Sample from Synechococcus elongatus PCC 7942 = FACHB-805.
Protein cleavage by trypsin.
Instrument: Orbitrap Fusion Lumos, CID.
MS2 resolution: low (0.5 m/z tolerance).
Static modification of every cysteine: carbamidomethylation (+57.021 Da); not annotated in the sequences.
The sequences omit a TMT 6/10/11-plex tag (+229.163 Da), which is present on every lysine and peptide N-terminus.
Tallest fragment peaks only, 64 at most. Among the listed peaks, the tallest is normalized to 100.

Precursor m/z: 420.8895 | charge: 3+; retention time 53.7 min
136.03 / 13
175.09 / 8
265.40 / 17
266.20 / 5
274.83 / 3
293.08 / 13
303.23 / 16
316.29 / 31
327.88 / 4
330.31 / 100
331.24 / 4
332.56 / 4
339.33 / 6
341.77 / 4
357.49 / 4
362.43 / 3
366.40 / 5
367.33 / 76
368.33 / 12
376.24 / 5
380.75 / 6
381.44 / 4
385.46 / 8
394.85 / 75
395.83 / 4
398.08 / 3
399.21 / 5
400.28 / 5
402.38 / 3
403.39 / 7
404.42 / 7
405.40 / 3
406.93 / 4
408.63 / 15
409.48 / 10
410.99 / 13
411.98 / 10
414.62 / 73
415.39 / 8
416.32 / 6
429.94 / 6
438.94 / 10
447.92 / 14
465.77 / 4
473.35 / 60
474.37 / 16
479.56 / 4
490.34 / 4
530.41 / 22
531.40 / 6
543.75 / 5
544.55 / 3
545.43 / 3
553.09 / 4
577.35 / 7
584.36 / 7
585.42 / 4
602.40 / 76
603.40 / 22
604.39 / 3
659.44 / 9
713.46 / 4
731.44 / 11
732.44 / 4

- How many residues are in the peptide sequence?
  8 residues long.

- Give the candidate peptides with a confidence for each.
  HYEEGLQR
Match probability: 0.99

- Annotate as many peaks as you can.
  136.03	immonium Y
175.09	y1
303.23	y2
330.31	b3 2+
339.33	a1
366.40	y6 2+
367.33	b1
368.33	b1 isotope
394.85	b4 2+
438.94	y7-H2O 2+
447.92	y7 2+
473.35	y4
474.37	y4 isotope
530.41	b2
531.40	b2 isotope
602.40	y5
603.40	y5 isotope
659.44	b3
731.44	y6
732.44	y6 isotope

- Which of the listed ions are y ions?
  y1, y2, y4, y5, y6 and y7.

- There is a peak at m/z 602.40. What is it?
  The peak at m/z 602.40 is the ion y5, which here means the last 5 residues (EGLQR), charge 1+.

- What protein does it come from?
  Biosynthetic arginine decarboxylase (speA, Q31PF2), residues 633 to 640 (other genes whose proteins hold it: 1).